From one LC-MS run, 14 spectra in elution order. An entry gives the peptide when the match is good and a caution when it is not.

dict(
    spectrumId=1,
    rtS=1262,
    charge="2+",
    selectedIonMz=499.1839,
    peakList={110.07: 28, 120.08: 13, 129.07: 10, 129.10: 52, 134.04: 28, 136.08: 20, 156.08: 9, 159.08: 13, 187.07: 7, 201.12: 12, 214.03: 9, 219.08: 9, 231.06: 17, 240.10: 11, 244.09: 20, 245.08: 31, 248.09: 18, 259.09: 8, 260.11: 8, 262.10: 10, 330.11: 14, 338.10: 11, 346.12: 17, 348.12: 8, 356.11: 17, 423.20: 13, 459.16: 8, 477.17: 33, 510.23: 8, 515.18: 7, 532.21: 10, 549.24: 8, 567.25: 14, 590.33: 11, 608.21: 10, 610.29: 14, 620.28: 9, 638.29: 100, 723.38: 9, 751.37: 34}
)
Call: MSEEMQQD
Posterior probability: 95%
Bonds covered: 6 of 7 | Measured neutral mass: 996.353 Da
Fragment ions:
y1: 134.04
b2: 219.08
y2-H2O: 244.09
y2-NH3: 245.08
y2: 262.10
b3-H2O: 330.11
internal SEE: 346.12
b3: 348.12
b4-H2O: 459.16
b4: 477.17
b5: 608.21
Looks chimeric with: DAVHSGALND, charge 2, m/z 499.73; its peaks: b2 187.07, y2 248.09, b4 423.20, b5 510.23, b6 567.25, b7 638.29, b8 751.37

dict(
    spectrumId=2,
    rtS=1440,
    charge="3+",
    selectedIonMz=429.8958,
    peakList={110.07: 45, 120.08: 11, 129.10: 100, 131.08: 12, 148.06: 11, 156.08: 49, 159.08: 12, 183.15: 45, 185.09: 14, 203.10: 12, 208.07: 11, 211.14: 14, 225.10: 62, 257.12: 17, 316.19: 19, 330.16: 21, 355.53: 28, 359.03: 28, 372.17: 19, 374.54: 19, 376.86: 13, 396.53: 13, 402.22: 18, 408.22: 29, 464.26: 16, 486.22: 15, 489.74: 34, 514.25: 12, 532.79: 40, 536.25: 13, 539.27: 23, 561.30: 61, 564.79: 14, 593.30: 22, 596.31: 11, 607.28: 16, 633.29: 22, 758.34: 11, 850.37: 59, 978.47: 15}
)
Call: PIVKGGEATRME
Posterior probability: 98%
Bonds covered: 6 of 11 | Measured neutral mass: 1286.666 Da
Fragment ions:
y1: 148.06
a2: 183.15
b2: 211.14
y9++: 489.74
y4: 536.25
y10++: 539.27
y5: 607.28
y8: 850.37
y9: 978.47

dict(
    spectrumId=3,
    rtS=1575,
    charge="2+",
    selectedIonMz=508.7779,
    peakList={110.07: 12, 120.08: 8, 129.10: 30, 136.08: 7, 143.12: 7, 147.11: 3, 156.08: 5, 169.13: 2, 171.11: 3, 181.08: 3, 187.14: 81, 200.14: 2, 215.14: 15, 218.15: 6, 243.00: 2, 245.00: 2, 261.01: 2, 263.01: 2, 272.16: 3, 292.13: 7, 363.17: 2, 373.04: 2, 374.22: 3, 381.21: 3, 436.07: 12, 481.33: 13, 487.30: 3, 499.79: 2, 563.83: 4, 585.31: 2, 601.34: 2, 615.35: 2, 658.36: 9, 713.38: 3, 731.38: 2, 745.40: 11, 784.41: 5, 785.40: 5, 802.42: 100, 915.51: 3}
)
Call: TLGSGNLRQA
Posterior probability: 99%
Bonds covered: 7 of 9 | Measured neutral mass: 1015.541 Da
Fragment ions:
internal LG-CO: 143.12
internal LG: 171.11
a2: 187.14
b2: 215.14
b3: 272.16
y3: 374.22
y4: 487.30
y5: 601.34
y6: 658.36
y7: 745.40
y8-H2O: 784.41
y8-NH3: 785.40
y8: 802.42
y9: 915.51

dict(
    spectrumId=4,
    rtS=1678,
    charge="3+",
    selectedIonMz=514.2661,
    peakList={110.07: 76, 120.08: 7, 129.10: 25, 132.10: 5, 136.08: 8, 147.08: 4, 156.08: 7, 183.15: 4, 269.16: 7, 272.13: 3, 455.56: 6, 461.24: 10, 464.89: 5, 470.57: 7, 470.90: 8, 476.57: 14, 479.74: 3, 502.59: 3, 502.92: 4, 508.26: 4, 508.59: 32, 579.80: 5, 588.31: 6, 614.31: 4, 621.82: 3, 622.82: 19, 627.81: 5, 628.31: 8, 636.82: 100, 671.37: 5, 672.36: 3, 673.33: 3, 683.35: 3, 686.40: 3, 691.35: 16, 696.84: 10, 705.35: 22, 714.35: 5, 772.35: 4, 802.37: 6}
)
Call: RDLQSSDRLSNHI
Posterior probability: 95%
Bonds covered: 6 of 12 | Measured neutral mass: 1539.776 Da
Fragment ions:
H immonium: 110.07
y1: 132.10
y2: 269.16
b2: 272.13
b8++: 479.74
precursor-H2O+++: 508.26
precursor-NH3+++: 508.59
b10++: 579.80
b11-H2O++: 627.81
b11-NH3++: 628.31
b11++: 636.82
b12-NH3++: 696.84
b12++: 705.35
b7: 802.37

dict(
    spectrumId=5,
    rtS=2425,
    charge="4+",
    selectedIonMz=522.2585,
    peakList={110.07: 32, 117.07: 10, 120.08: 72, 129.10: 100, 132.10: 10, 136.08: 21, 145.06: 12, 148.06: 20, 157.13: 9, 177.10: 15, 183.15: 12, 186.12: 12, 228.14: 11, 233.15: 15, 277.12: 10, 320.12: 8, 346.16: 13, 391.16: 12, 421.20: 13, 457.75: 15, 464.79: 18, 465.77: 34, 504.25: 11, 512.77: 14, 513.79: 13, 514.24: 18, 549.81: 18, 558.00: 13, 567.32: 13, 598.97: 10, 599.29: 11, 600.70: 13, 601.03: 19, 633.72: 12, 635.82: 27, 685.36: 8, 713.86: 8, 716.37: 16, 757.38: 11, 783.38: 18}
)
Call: SGFEEFHRAVEQHNGKTI
Posterior probability: 60%
Measured neutral mass: 2085.005 Da
Fragment ions:
H immonium: 110.07
a2: 117.07
F immonium: 120.08
y1: 132.10
b2: 145.06
y2: 233.15
y15+++: 598.97

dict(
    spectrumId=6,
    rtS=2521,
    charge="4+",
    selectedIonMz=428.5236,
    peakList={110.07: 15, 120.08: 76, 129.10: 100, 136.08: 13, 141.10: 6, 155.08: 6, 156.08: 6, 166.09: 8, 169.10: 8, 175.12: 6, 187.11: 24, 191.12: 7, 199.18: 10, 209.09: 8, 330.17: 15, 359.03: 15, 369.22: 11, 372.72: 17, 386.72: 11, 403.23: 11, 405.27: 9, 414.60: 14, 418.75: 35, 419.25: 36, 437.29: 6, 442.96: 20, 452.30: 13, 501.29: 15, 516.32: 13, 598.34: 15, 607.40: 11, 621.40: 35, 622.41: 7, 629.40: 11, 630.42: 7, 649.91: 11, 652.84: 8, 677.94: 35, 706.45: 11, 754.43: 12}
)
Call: KLKAVKGFRNVIIGPA
Posterior probability: 60%
Measured neutral mass: 1710.065 Da
Fragment ions:
F immonium: 120.08
y2-H2O: 169.10
y2: 187.11
b11+++: 414.60
b12+++: 452.30
b11++: 621.40
b12++: 677.94

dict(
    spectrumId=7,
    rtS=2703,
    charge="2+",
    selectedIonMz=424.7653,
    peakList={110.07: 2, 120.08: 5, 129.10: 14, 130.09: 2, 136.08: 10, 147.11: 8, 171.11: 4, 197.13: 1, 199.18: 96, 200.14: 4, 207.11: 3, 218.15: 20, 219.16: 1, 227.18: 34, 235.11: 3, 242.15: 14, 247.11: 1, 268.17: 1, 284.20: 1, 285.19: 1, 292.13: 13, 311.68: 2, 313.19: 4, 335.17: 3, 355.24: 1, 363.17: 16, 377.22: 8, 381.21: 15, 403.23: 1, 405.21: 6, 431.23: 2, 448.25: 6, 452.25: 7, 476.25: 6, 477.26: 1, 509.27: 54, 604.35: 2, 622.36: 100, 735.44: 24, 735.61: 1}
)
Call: LLIGAYAK
Posterior probability: 99%
Bonds covered: 7 of 7 | Measured neutral mass: 847.516 Da
Fragment ions:
y1-H2O: 129.10
y1-NH3: 130.09
Y immonium: 136.08
y1: 147.11
internal IG: 171.11
a2: 199.18
y2-H2O: 200.14
internal AY-CO: 207.11
y2: 218.15
y2 13C: 219.16
b2: 227.18
internal AY: 235.11
internal IGA: 242.15
internal LIG: 284.20
internal GAY: 292.13
y6++: 311.68
internal LIGA: 355.24
internal GAYA: 363.17
y3: 381.21
internal IGAY: 405.21
y4: 452.25
y5: 509.27
y6: 622.36
y7: 735.44

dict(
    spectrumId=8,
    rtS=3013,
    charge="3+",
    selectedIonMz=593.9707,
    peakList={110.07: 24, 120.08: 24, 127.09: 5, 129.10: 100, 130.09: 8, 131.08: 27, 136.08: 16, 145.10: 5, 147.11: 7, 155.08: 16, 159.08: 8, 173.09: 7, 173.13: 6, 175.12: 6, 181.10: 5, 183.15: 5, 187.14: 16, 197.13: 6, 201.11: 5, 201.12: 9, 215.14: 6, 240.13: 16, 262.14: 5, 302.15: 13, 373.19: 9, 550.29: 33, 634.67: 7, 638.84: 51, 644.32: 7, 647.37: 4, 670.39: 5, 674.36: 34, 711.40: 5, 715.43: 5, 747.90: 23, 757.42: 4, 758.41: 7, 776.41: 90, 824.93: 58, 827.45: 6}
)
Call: MPGFAPLTARGSQQYR
Posterior probability: 90%
Bonds covered: 7 of 15 | Measured neutral mass: 1778.890 Da
Fragment ions:
F immonium: 120.08
internal PG-CO: 127.09
Y immonium: 136.08
internal TA-CO: 145.10
internal PG: 155.08
internal TA: 173.09
y1: 175.12
internal LT-CO: 187.14
internal LT-H2O: 197.13
a2: 201.11
internal LT: 215.14
internal PGF: 302.15
internal PGFA: 373.19
b11++: 550.29
y11++: 638.84
y12++: 674.36
y13++: 747.90
y14++: 776.41
y15++: 824.93

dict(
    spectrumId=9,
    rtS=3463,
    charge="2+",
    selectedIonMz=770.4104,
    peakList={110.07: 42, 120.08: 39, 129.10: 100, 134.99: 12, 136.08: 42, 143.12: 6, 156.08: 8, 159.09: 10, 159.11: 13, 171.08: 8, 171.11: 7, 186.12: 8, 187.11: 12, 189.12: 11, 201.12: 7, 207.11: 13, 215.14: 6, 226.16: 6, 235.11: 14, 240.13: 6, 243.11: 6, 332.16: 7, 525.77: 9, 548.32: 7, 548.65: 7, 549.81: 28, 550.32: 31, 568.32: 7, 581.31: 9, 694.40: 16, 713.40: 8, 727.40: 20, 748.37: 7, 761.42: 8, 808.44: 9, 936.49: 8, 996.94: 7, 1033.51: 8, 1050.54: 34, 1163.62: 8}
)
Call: YAFKAINQGGLTSVA
Posterior probability: 99%
Bonds covered: 8 of 14 | Measured neutral mass: 1538.806 Da
Fragment ions:
F immonium: 120.08
Y immonium: 136.08
y2-H2O: 171.11
y2: 189.12
a2: 207.11
b2: 235.11
internal QGG: 243.11
b10++: 525.77
b5: 581.31
b6: 694.40
b7: 808.44
b8: 936.49
b10-NH3: 1033.51
b10: 1050.54
b11: 1163.62

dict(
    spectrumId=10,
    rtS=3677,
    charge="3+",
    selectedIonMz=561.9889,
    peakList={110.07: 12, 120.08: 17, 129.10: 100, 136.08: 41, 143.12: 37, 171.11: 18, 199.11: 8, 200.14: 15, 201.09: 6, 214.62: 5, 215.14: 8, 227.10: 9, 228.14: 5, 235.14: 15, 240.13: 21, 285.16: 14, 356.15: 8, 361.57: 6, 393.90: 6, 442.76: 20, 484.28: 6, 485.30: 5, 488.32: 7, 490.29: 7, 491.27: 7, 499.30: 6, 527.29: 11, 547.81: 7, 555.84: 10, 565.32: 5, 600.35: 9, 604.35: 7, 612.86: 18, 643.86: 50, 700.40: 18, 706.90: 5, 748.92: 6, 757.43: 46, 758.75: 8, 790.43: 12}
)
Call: AVNISAARGLQDVLRT
Posterior probability: 90%
Bonds covered: 5 of 15 | Measured neutral mass: 1682.945 Da
Fragment ions:
a2: 143.12
b2: 171.11
b3: 285.16
y4: 488.32
y11++: 600.35
y12++: 643.86
y13++: 700.40
y14-NH3++: 748.92
y14++: 757.43

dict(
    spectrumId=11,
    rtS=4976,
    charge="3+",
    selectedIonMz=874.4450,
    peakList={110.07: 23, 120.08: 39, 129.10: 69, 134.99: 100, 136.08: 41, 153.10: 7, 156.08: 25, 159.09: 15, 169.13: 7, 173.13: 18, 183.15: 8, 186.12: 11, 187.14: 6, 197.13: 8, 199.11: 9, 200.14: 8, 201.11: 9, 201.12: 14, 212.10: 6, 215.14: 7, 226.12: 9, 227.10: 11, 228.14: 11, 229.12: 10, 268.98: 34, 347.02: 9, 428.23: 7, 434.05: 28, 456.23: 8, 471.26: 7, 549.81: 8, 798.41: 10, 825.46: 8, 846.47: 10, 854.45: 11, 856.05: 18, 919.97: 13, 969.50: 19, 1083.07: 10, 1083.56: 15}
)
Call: LDPMGGIVMTNDGNAILREIQVQH
Posterior probability: 90%
Bonds covered: 6 of 23 | Measured neutral mass: 2620.313 Da
Fragment ions:
H immonium: 110.07
y1: 156.08
a2: 201.12
b2: 229.12
y22+++: 798.41
y15++: 854.45
y16++: 919.97
y17++: 969.50
y20++: 1083.07

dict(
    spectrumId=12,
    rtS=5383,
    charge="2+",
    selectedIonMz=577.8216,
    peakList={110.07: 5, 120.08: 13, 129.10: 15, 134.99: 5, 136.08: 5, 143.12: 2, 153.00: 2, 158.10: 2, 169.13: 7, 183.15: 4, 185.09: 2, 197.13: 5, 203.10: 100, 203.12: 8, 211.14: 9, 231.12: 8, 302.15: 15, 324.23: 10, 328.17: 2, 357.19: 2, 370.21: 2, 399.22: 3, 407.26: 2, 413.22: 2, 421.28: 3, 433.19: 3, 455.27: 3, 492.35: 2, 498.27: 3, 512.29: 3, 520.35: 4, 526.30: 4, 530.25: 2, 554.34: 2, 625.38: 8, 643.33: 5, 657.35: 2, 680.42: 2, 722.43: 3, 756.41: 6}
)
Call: MVAMPLLPVPS
Posterior probability: 95%
Bonds covered: 7 of 10 | Measured neutral mass: 1153.629 Da
Fragment ions:
internal PV-CO: 169.13
internal PL-CO: 183.15
y2-H2O: 185.09
internal PV: 197.13
y2: 203.10
a2: 203.12
internal PL: 211.14
b2: 231.12
b3: 302.15
internal PLL: 324.23
internal LPVP: 407.26
internal PLLP: 421.28
b4: 433.19
internal MPLL: 455.27
internal PLLPV: 520.35
b5: 530.25
b6: 643.33
b7: 756.41

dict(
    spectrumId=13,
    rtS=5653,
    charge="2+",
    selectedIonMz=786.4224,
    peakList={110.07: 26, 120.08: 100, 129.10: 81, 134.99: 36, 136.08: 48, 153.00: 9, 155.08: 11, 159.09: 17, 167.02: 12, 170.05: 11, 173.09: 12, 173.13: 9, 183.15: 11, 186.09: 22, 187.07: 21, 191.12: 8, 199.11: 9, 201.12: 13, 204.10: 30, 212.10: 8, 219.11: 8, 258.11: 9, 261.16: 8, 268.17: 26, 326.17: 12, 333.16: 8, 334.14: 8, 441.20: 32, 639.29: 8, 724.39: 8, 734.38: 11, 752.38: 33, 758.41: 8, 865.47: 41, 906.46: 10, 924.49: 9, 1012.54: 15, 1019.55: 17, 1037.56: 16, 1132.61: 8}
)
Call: ATIPLDDPTLLFANA
Posterior probability: 90%
Bonds covered: 4 of 14 | Measured neutral mass: 1570.830 Da
Fragment ions:
F immonium: 120.08
b2-H2O: 155.08
b2: 173.09
y2-H2O: 186.09
y2-NH3: 187.07
y2: 204.10
y3-NH3: 258.11
b3-H2O: 268.17
internal PLD: 326.17
internal FAN: 333.16
internal PLDD: 441.20
b9-H2O: 906.46
b9: 924.49
b10-H2O: 1019.55
b10: 1037.56
b11-H2O: 1132.61

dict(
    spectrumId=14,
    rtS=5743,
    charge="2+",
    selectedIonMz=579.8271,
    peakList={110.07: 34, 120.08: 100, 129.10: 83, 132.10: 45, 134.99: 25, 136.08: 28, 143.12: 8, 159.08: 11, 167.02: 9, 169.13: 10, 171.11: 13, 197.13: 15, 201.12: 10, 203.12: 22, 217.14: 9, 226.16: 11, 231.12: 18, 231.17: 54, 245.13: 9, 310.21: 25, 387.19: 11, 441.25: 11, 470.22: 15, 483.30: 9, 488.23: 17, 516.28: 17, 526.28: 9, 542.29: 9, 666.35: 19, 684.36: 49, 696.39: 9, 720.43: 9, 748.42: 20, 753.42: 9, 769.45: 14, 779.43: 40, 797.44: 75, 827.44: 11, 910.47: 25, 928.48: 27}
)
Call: TGLDTPVLMVI
Posterior probability: 98%
Bonds covered: 7 of 10 | Measured neutral mass: 1157.640 Da
Fragment ions:
y1: 132.10
internal GL-CO: 143.12
b2: 159.08
internal PV-CO: 169.13
internal GL: 171.11
internal PV: 197.13
internal MV-CO: 203.12
internal LM-CO: 217.14
internal MV: 231.12
y2: 231.17
internal LM: 245.13
internal PVL: 310.21
b4: 387.19
internal PVLM: 441.25
b5-H2O: 470.22
b5: 488.23
b7-H2O: 666.35
b7: 684.36
a8: 769.45
b8-H2O: 779.43
b8: 797.44
b9-H2O: 910.47
b9: 928.48

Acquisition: Species listed for the study: Escherichia coli and Homo sapiens. Experimental condition: strain: A549; material: cells. The samples were not digested with a protease. Mass spectrometer: Orbitrap Exploris 480. Fragmentation method: HCD.